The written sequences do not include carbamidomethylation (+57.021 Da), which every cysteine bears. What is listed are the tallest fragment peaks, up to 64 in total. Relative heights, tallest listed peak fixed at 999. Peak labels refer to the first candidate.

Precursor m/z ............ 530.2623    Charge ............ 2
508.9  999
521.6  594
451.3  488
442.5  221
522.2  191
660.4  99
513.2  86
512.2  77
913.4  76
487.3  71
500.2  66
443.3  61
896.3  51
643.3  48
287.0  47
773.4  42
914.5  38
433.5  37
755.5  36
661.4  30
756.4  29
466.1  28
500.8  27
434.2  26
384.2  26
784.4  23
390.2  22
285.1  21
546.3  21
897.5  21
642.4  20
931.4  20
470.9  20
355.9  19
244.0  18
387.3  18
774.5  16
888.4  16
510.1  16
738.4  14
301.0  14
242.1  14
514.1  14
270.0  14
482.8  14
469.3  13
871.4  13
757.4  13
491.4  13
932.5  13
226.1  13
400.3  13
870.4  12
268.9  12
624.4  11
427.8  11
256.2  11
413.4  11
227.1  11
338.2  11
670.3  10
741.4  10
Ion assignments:
m/z 390.2: y4
m/z 546.3: y5
m/z 660.4: y6
m/z 773.4: y7
m/z 451.3: y8^2+
m/z 287.0: b2
m/z 784.4: b7
m/z 913.4: b8
m/z 643.3: y6-NH3
m/z 755.5: y7-H2O
m/z 442.5: y8-H2O^2+
m/z 896.3: b8-NH3
m/z 521.6: prec-H2O^2+
m/z 522.2: prec-NH3^2+
m/z 661.4: y6 iso1
m/z 774.5: y7 iso1
m/z 897.5: b8-NH3 iso1
m/z 914.5: b8 iso1
Rank 1: (+43.01)-DQINRGGEK
Conf.: 85%
Mods: carbamylation on the N-terminus | Calculated mass: 1058.5105 Da | Matched intensity: 51% | Protein: 2,3-dihydroxybenzoate-AMP ligase (dhbE, P40871)

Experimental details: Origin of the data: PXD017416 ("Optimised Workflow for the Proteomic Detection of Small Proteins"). The specimen is from Bacillus subtilis subsp. subtilis str. 168. Recorded for this sample: strain: 168 trp+; material: cells; extract: Lys-C digest; method: LTQ Orbitrap Elite, CID. Acquired with CID fragmentation. Fragments were measured at unit resolution, so match them within 0.5 m/z.